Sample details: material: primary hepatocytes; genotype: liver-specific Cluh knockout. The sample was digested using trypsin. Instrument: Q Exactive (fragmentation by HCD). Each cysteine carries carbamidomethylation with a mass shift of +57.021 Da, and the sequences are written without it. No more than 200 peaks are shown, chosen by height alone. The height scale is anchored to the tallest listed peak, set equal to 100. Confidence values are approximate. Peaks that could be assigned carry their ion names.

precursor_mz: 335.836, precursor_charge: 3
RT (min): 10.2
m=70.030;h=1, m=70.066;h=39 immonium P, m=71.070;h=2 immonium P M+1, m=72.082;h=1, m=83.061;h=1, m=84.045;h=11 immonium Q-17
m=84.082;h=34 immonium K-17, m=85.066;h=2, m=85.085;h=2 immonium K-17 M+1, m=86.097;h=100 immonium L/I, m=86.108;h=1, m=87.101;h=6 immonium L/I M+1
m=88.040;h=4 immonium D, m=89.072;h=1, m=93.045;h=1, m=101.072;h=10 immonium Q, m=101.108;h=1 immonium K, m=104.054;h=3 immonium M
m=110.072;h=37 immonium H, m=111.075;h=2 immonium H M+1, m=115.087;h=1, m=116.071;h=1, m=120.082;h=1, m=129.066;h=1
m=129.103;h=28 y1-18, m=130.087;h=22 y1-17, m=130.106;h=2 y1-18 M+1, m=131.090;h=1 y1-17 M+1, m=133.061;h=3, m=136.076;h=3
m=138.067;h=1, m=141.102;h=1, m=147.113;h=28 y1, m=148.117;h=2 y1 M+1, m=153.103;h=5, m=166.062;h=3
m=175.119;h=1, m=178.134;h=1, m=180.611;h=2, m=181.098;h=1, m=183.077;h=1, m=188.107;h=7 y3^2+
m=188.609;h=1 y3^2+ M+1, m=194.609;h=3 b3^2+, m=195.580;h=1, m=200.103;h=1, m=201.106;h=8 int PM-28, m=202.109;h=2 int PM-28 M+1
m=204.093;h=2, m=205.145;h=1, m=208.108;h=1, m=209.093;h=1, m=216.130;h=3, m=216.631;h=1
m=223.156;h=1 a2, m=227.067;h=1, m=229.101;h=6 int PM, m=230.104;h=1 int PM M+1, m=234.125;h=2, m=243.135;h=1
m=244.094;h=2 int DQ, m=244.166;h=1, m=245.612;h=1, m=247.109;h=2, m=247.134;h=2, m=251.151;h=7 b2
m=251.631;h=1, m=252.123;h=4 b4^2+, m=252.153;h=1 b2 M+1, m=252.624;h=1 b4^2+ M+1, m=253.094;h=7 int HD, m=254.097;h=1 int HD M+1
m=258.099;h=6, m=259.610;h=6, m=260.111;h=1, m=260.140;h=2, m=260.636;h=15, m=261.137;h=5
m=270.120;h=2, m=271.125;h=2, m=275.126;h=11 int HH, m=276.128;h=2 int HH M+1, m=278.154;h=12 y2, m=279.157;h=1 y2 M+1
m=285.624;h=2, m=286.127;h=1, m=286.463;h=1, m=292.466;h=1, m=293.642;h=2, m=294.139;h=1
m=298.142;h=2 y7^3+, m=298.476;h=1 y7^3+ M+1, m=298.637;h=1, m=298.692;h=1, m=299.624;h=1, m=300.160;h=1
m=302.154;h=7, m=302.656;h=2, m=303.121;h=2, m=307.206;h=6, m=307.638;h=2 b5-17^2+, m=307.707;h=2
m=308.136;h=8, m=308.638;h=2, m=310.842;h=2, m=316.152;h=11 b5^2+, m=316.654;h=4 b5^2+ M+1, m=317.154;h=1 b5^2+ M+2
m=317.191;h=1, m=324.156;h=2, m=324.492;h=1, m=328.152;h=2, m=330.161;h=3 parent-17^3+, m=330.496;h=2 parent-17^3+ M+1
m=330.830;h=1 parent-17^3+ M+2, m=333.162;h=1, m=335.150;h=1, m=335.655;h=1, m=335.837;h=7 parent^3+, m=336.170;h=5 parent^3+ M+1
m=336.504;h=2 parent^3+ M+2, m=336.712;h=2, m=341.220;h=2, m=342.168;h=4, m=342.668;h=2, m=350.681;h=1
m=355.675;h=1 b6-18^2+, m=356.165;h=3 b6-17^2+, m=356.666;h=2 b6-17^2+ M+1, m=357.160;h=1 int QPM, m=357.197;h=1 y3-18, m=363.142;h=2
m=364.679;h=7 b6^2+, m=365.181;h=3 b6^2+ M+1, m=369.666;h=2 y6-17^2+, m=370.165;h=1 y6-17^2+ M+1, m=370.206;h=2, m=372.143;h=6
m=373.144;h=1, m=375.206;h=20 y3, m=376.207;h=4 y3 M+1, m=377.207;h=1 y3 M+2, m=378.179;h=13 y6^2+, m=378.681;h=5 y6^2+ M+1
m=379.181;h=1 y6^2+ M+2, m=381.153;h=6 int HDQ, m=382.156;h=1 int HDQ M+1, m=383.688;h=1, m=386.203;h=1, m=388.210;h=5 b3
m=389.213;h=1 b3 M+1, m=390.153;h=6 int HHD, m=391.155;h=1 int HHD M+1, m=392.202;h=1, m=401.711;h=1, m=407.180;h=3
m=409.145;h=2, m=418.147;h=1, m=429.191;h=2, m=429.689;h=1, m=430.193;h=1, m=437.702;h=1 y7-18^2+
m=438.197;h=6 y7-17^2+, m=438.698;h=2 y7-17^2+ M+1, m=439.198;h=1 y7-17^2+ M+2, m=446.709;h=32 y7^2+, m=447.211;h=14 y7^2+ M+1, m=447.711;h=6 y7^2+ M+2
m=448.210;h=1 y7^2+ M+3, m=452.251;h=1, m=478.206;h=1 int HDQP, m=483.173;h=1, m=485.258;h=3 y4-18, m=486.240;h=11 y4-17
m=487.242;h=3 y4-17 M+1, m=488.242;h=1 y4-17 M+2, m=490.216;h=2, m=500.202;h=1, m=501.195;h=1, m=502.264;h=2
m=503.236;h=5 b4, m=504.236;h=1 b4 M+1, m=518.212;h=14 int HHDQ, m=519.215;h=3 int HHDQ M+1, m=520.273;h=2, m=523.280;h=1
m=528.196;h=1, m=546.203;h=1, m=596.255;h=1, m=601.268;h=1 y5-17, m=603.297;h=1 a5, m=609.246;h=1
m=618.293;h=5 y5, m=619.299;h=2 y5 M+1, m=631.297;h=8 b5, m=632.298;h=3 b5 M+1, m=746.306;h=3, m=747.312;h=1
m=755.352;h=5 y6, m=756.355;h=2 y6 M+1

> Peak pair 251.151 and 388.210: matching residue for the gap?
Here the gap is 137.059, a match for histidine (H) with its residue mass of 137.059.

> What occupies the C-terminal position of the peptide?
K (lysine).

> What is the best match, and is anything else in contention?
IHHDQPMK (0.99)